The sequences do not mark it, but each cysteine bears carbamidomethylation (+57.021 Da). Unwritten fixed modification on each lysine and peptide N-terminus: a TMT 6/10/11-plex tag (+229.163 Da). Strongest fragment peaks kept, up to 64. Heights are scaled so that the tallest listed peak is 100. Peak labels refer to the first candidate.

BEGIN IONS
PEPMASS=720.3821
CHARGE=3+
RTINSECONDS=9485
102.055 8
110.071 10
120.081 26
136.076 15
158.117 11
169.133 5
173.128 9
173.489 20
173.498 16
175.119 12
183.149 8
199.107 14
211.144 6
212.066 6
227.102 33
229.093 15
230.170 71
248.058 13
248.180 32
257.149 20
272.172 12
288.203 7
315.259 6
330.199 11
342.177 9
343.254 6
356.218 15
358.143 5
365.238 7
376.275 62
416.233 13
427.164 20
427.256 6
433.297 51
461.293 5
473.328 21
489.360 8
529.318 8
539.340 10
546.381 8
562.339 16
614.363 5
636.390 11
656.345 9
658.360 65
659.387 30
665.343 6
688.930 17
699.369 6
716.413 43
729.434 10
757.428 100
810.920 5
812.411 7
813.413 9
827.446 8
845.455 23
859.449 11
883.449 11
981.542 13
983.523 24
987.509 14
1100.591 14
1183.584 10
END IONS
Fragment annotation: {"376.275": "y1", "433.297": "y2", "562.339": "y3", "659.387": "y4", "330.199": "y4^2", "716.413": "y5", "845.455": "y6", "416.233": "b2", "529.318": "b3", "658.360": "b4", "757.428": "b5", "983.523": "b7", "827.446": "y6-H2O", "1183.584": "b9-H2O", "729.434": "a5", "199.107": "internal PE-CO", "227.102": "internal PE", "358.143": "internal PEM", "102.055": "imm E", "230.170": "whole tag"}
Interpretation: ADIEVPEMSIEGPEGK - very high
Elemental formula: C88[13C]8H157N19[15N]2O32S; Share of listed intensity explained: 55%; Backbone bonds with an ion: 11 of 15; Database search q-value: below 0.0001; Measured neutral mass: 2158.124 Da

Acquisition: The sample was taken from Sus scrofa domesticus. Conditions of this sample: strain: Large White; material: myocardial tissue. Proteins were cut into peptides with trypsin. MS/MS on Orbitrap Fusion, fragmentation by HCD.